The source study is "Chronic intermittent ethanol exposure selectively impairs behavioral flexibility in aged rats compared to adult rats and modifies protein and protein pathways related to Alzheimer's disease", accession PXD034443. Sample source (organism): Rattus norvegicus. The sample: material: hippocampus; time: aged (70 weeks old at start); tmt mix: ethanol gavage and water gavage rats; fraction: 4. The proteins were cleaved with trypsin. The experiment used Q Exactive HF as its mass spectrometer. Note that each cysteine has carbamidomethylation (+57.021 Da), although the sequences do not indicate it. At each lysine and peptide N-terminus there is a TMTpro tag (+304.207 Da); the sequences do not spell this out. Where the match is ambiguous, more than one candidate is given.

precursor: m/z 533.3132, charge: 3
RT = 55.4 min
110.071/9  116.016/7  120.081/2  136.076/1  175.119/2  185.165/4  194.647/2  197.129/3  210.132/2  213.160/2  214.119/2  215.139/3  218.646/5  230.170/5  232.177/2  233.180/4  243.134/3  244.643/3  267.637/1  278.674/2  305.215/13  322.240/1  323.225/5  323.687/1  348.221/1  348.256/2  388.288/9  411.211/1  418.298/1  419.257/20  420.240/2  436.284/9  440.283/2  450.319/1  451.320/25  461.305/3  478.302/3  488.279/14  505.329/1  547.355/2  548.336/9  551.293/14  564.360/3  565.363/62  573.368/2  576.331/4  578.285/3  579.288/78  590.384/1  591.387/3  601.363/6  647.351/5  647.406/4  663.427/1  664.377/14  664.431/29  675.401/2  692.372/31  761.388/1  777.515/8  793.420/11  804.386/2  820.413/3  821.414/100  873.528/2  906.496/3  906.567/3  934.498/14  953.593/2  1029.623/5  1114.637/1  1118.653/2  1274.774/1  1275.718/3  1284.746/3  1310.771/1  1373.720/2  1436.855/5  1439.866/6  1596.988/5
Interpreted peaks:
451.320: y1
565.363: y2
664.431: y3
777.515: y4
419.257: b1
579.288: b2
692.372: b3
821.414: b4
934.498: b5
547.355: y2-18
548.336: y2-17
647.406: y3-17
804.386: b4-17
551.293: a2
664.377: a3
793.420: a4
185.165: internal-IV-28
213.160: internal-IV
214.119: internal-VN
215.139: internal-IE-28
243.134: internal-IE
305.215: whole tag
Call: NCIEIVNK [99%]
Calculated monoisotopic mass: 1596.9155 Da
Mass error: +1.4 ppm
Matched intensity: 71%
Bond coverage: 7 of 7
Source protein: E3 UFM1-protein ligase 1 (Ufl1, B2GV24)
Location: 31-38
Taxon: Rattus norvegicus
Measured neutral mass: 1596.918 Da
Residues the ladder does not order: none